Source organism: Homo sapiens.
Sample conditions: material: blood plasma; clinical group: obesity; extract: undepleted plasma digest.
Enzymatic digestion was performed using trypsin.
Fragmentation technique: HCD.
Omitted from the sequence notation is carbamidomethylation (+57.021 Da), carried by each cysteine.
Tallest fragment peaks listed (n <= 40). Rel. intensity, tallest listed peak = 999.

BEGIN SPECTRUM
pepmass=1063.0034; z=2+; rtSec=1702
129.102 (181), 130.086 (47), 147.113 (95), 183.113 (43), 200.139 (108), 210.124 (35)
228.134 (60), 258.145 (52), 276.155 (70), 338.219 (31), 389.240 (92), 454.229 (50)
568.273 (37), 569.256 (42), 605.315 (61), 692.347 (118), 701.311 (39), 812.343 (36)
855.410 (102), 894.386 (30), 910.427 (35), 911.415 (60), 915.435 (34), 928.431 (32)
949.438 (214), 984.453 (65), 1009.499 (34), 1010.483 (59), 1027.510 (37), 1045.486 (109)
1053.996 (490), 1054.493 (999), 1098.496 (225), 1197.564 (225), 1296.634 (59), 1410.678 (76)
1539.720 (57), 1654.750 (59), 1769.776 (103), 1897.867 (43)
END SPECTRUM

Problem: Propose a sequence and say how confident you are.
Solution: QVKDN(+0.98)ENVVNEYSSELEK - 99%

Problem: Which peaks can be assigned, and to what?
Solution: precursor-NH3^2+ (1054.493); precursor-H2O^2+ (1053.996); y10 (1197.564); y9 (1098.496); y16^2+ (949.438); y1-H2O (129.102); y6 (692.347); a2 (200.139); y15 (1769.776); y7 (855.410); y1 (147.113); y3 (389.240); y12 (1410.678); y2 (276.155); y8 (984.453); y5 (605.315); b8-NH3 (911.415); b2 (228.134); y14 (1654.750); y11 (1296.634); b9-NH3 (1010.483); y13 (1539.720); y2-H2O (258.145); b4-NH3 (454.229); y1-NH3 (130.086); y16 (1897.867); b5-NH3 (569.256); b5-H2O (568.273); b9 (1027.510); b7-NH3 (812.343); b2-H2O (210.124); b8-H2O (910.427); b9-H2O (1009.499); b8 (928.431); b3-H2O (338.219)

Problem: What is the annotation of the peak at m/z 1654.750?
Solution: What appears at m/z 1654.750 is y14, namely the last 14 residues (NENVVNEYSSELEK), charge 1+.